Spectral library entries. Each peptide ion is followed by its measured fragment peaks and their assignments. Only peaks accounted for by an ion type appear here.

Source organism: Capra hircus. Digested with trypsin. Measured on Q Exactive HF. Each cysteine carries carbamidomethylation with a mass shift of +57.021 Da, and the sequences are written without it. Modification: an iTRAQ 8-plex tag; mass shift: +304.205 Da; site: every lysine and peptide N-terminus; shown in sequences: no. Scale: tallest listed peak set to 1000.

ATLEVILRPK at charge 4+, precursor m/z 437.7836
mz[102.055]=490 [imm(E)]
mz[187.144]=238 [int(TL-CO)]
mz[201.124]=144 [int(EV-CO)]
mz[215.139]=120 [int(TL)]
mz[229.119]=152 [int(EV)]
mz[243.133]=123 [int(LE)]
mz[274.686]=105 [y2++]
mz[305.208]=183 [tag ion]
mz[342.202]=103 [int(LEV)]
mz[352.738]=108 [y3++]
mz[376.245]=1000 [b1+]
mz[409.279]=461 [y4++]
mz[451.314]=184 [y1+]
mz[459.281]=694 [b2-H2O+]
mz[465.820]=521 [y5++]
mz[477.292]=595 [b2+]
mz[515.356]=382 [y6++]
mz[548.365]=388 [y2+]
mz[570.873]=112 [y7-H2O++]
mz[579.877]=324 [y7++]
mz[590.373]=192 [b3+]
mz[719.427]=170 [b4+]
Confidence: very high, 99%

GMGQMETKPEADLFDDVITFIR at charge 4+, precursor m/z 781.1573
mz[102.055]=161 [imm(E)]
mz[104.053]=357 [imm(M)]
mz[175.119]=498 [y1+]
mz[199.109]=231 [int(PE-CO)]
mz[227.102]=312 [int(PE)]
mz[249.124]=138 [int(TF)]
mz[271.177]=174 [y2-NH3+]
mz[288.205]=131 [y2+]
mz[298.140]=262 [int(PEA)]
mz[362.231]=441 [b1+]
mz[378.128]=155 [int(FDD)]
mz[413.165]=620 [int(PEAD)]
mz[435.272]=184 [y3+]
mz[493.272]=395 [b2+]
mz[536.319]=744 [y4+]
mz[550.293]=213 [b3+]
mz[649.403]=1000 [y5+]
mz[678.350]=818 [b4+]
mz[736.390]=571 [b8++]
mz[748.468]=449 [y6+]
mz[809.393]=253 [b5+]
mz[863.496]=375 [y7+]
mz[938.428]=185 [b6+]
mz[942.474]=385 [b12++]
mz[978.525]=529 [y8+]
mz[1125.604]=278 [y9+]
mz[1650.827]=161 [y14+]
Confidence: very high, 99%

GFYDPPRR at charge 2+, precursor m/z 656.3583
mz[112.087]=91 [imm(R-NH3)]
mz[175.119]=1000 [y1+]
mz[254.159]=79 [int(PR)]
mz[362.228]=320 [b1+]
mz[481.301]=133 [a2+]
mz[508.299]=483 [y4-NH3+]
mz[525.325]=886 [y4+]
mz[644.363]=95 [a3+]
mz[672.362]=135 [b3+]
mz[787.387]=668 [b4+]
Confidence: high, 90%

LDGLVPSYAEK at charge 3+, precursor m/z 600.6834
mz[102.055]=105 [imm(E)]
mz[136.076]=745 [imm(Y)]
mz[157.097]=351 [int(PS-CO)]
mz[167.081]=167 [int(PS-H2O)]
mz[185.092]=244 [int(PS)]
mz[330.146]=127 [int(PSY-H2O)]
mz[348.155]=112 [int(PSY)]
mz[418.293]=309 [b1+]
mz[451.315]=685 [y1+]
mz[533.320]=402 [b2+]
mz[562.344]=128 [a3+]
mz[580.359]=295 [y2+]
mz[590.341]=1000 [b3+]
mz[651.396]=272 [y3+]
mz[675.431]=546 [a4+]
mz[703.426]=957 [b4+]
mz[802.495]=368 [b5+]
mz[814.463]=162 [y4+]
mz[901.493]=149 [y5+]
mz[998.542]=112 [y6+]
Confidence: very high, 99%